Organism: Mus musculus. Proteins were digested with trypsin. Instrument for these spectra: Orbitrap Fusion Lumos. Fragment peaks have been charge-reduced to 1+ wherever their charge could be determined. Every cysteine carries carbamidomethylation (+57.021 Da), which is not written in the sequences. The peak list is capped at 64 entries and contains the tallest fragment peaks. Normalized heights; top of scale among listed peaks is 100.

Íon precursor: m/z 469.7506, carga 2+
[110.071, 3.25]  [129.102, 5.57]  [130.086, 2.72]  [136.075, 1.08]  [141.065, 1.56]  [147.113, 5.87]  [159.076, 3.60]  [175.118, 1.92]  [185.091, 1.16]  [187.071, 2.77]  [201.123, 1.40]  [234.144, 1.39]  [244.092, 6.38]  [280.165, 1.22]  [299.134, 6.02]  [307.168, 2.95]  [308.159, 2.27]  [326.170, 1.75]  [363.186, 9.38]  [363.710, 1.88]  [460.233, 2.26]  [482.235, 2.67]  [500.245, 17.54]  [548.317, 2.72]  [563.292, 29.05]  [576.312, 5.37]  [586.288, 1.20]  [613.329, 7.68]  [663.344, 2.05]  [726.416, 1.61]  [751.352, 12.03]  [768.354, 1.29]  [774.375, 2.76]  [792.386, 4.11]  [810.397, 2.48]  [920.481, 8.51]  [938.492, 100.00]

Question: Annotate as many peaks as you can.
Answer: 110.071: immonium H, 129.102: y1-H2O, 130.086: y1-NH3, 147.113: y1, 185.091: a2, 307.168: y5++, 308.159: b3-H2O, 326.170: b3, 363.186: y3, 363.710: y6++, 482.235: y4-H2O, 500.245: y4, 548.317: a5, 576.312: b5, 613.329: y5, 663.344: b6, 726.416: y6, 774.375: b7-H2O, 792.386: b7, 938.492: precursor

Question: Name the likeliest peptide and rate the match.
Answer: (pyro)-QTLLHSEK (99%)

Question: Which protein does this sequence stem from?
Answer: Protein phosphatase 1 regulatory subunit 12A (Ppp1r12a, Q9DBR7), residues 287 to 294.